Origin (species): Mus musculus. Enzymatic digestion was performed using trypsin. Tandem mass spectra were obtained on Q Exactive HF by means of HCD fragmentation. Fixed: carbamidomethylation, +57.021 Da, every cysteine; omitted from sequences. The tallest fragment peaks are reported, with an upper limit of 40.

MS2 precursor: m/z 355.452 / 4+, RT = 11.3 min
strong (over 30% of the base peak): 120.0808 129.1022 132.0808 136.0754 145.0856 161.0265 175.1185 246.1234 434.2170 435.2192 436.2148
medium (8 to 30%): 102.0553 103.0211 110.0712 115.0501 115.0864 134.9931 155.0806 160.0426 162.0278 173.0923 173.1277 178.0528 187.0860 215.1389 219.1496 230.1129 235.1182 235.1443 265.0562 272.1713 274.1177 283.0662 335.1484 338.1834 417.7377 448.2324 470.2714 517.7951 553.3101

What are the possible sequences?
LEAASLAHRPTPR
Confidence: 0.99
Could also be: none

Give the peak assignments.
175.1185 (y1), 272.1713 (y2), 470.2714 (y4), 417.7377 (y7^2), 517.7951 (y9^2), 553.3101 (y10^2), 215.1389 (a2), 102.0553 (immonium E), 110.0712 (immonium H)

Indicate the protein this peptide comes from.
Isoform 3 of Elongation factor 1-delta (Eef1d, P57776-3), residues 354 to 366 (not unique: other genes encoding it, 1).

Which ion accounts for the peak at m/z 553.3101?
You are looking at y10^2 at m/z 553.3101, which corresponds to the last 10 residues (ASLAHRPTPR), charge 2+.

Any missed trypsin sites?
Missed sites: 0.

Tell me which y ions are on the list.
y1, y2, y4, y7, y9 and y10.